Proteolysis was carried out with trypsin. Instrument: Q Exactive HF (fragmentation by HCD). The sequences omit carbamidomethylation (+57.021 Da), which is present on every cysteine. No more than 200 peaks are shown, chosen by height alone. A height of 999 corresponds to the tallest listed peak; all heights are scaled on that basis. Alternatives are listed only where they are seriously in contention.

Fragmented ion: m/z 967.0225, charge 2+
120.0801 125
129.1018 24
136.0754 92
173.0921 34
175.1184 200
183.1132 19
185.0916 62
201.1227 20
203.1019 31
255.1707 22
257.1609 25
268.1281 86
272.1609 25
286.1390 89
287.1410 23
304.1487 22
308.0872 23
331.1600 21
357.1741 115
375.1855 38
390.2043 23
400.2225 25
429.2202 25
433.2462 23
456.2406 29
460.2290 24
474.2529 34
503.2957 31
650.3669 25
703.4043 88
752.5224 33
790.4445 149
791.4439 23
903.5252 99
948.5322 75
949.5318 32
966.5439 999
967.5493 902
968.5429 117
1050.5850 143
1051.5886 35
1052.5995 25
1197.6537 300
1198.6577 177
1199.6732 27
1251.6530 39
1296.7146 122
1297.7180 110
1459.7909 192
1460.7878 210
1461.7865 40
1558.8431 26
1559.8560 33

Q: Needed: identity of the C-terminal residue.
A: Arginine (R).

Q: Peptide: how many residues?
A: 17 residues.

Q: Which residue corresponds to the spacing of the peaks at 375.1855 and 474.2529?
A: A gap of 99.0674 fits valine (V), residue mass 99.0684.

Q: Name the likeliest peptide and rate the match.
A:
1) TTTAVYVFFLSSLLQSR	very high, 99%

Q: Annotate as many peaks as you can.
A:
175.12: y1
390.20: y3
503.30: y4
703.40: y6
790.44: y7
903.53: y8
1050.59: y9
1197.65: y10
1296.71: y11
1459.79: y12
1558.84: y13
203.10: b2
304.15: b3
375.19: b4
474.25: b5
185.09: b2-H2O
286.14: b3-H2O
357.17: b4-H2O
456.24: b5-H2O
173.09: int(TA)
183.11: int(LS-H2O)
201.12: int(LS)
272.16: int(TAV)
120.08: Imm-F
136.08: Imm-Y
287.14: b3-H2O 13C
791.44: y7 13C
1051.59: y9 13C
1052.60: y9 13C2
1198.66: y10 13C
1297.72: y11 13C
1460.79: y12 13C
1461.79: y12 13C2
1559.86: y13 13C

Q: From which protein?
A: NACHT, LRR and PYD domains-containing protein 3 (Nlrp3, Q8R4B8), residues 434 to 450.